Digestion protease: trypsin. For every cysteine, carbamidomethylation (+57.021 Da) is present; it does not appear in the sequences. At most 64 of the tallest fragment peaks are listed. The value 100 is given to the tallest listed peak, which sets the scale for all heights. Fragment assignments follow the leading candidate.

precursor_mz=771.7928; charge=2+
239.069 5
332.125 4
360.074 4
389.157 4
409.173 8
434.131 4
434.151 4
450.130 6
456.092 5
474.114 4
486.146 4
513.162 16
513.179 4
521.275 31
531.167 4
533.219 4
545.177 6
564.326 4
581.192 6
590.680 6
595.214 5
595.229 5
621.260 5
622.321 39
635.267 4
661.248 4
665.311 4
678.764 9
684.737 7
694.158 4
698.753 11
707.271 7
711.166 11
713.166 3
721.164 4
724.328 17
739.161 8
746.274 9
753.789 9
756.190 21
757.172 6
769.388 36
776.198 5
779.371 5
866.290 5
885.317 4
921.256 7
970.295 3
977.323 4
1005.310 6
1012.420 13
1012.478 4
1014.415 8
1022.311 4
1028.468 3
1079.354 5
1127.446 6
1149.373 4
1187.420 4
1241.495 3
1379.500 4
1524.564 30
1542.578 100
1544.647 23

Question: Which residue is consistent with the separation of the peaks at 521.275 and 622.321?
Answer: With a residue mass of 101.048, threonine (T) matches the gap of 101.046.

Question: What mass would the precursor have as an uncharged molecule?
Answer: That works out to 1541.571 Da: (m/z − 1.00728) × 2.

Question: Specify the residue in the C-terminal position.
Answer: Lysine (K).

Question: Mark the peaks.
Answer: b5-H2O = 513.162, y4 = 521.275, b5 = 531.167, y5 = 622.321, y10²⁺ = 678.764, y11-NH3²⁺ = 698.753, y11²⁺ = 707.271, b6-H2O = 756.190, b6-NH3 = 757.172, y6 = 769.388, b7 = 921.256, y7 = 1012.420, b8 = 1022.311, y8 = 1127.446, y9 = 1241.495, prec = 1542.578

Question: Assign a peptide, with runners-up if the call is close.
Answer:
1) EGDNDY(ph)FTCITK - 0.99

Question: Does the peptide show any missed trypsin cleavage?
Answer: Zero missed sites.

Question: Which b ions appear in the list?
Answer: b5, b7 and b8.